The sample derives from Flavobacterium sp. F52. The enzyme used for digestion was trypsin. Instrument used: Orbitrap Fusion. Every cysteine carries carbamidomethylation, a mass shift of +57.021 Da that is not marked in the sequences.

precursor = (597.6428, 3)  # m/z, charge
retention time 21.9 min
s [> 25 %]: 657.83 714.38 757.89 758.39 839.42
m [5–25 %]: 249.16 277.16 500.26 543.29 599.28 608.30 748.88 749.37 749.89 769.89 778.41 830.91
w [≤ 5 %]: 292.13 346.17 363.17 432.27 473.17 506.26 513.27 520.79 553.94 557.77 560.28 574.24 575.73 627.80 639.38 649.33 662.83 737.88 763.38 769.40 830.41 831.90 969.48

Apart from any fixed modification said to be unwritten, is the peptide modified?
No modifications to list.

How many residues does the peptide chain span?
Number of residues: 15.

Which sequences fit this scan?
* IYSIVTDHYRPSPSR (very high)

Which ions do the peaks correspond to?
a2 249.16
b2 277.16
b3-H2O 346.17
y8++ 500.26
y5 543.29
y9++ 557.77
y10++ 608.30
y11++ 657.83
y12++ 714.38
y13-H2O++ 748.88
y13-NH3++ 749.37
y13++ 757.89
y13++ iso1 758.39
y14-H2O++ 830.41
y14-NH3++ 830.91
y14++ 839.42

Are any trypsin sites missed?
No site was missed.